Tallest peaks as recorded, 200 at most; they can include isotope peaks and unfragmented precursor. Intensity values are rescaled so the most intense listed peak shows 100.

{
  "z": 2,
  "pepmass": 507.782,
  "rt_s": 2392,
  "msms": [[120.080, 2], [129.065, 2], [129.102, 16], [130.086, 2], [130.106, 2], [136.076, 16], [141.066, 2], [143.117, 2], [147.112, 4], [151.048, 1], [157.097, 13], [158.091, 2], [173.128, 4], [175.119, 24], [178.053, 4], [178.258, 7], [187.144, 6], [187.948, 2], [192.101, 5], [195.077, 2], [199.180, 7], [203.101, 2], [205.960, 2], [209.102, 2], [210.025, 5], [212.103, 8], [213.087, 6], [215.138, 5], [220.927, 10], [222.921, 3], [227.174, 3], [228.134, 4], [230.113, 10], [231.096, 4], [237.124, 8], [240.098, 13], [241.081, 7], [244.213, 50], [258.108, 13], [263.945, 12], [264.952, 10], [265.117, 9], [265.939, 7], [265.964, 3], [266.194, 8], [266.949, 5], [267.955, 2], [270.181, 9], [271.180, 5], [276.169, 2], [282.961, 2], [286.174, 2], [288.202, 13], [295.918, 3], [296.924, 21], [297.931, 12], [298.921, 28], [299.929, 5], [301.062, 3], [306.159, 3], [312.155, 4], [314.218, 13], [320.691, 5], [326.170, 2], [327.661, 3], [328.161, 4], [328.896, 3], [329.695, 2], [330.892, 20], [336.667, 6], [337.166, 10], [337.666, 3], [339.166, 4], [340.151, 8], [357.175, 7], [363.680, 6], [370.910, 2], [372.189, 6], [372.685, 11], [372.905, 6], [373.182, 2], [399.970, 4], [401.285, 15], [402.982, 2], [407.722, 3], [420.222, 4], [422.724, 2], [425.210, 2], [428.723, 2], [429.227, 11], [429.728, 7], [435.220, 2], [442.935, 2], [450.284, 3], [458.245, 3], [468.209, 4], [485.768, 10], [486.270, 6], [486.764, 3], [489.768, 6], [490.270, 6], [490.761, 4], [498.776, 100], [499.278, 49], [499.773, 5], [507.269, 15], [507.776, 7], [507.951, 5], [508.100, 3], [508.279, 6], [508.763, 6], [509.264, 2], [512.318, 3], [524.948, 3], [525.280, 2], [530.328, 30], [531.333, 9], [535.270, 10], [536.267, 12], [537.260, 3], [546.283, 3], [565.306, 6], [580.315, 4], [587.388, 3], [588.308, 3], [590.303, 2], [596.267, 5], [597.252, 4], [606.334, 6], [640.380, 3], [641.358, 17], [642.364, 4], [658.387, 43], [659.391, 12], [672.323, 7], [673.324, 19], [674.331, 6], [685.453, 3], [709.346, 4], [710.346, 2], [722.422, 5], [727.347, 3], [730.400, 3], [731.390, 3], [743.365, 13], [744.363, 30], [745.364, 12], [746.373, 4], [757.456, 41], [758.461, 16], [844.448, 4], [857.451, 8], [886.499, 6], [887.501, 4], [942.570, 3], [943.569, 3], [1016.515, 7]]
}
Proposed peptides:
#1 QEVQELLR | almost certain
Modified residues: none; Elemental formula: C43H75N13O15; Theoretical neutral mass: 1013.5506 Da; Share of listed intensity explained: 38%; Bonds covered: 7 of 7; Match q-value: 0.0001; Neutral mass: 1013.549 Da
Annotation: y1-17 = 158.09; y1 = 175.12; a2 = 230.11; b2-18 = 240.10; b2-17 = 241.08; b2 = 258.11; y2 = 288.20; y5-18^2+ = 320.69; y5^2+ = 329.70; b3-18 = 339.17; b3-17 = 340.15; b3 = 357.18; y3 = 401.29; b4-17 = 468.21; p-18^2+ = 498.78; p-18^2+ iso1 = 499.28; y4-18 = 512.32; y4 = 530.33; y4 iso1 = 531.33; b5-18 = 596.27; b5-17 = 597.25; y5-18 = 640.38; y5-17 = 641.36; y5-17 iso1 = 642.36; y5 = 658.39; y5 iso1 = 659.39; b6-18 = 709.35; b6-18 iso1 = 710.35; y6 = 757.46; y6 iso1 = 758.46; y7 = 886.50; y7 iso1 = 887.50

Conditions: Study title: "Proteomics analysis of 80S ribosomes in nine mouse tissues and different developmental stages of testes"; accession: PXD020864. The origin of the sample is Mus musculus. The study profiles the protein composition of 80S monosomes purified from nine adult mouse tissues to look for tissue-specific ribosome heterogeneity. It also profiles testes at 1, 2, 3 and 4 weeks after birth to follow ribosome composition during testis development. Sample conditions: material: liver; time: adult; extract: 80S ribosome (monosome) proteins. Digestion of the proteins employed trypsin. Tandem mass spectra were obtained on Orbitrap Fusion Lumos by means of HCD fragmentation.